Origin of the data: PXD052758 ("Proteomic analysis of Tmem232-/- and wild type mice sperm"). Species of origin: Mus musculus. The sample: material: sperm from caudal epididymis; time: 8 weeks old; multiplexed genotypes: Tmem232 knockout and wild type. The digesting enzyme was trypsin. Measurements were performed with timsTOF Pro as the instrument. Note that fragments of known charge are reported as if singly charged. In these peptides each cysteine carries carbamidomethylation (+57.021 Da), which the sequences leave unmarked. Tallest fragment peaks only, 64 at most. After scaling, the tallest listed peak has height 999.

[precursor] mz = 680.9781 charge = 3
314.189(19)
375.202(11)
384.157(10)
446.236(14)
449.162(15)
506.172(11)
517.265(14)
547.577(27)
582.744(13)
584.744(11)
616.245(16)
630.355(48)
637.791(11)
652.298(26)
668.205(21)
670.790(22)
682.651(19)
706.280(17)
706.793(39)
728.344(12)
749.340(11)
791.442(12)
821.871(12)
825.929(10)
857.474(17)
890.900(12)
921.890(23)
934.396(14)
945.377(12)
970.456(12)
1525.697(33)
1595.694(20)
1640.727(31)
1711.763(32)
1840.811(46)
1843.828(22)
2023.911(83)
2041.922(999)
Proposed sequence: SLEADLMQLQEDLAAAER with a calcium ion in place of two protons (+37.947 Da); the site is not settled, 40%
Peak identities: {"630.355": "y6", "1840.811": "y16", "1525.697": "y13", "1711.763": "y15", "1640.727": "y14", "1595.694": "b14", "517.265": "y5", "446.236": "y4", "375.202": "y3"}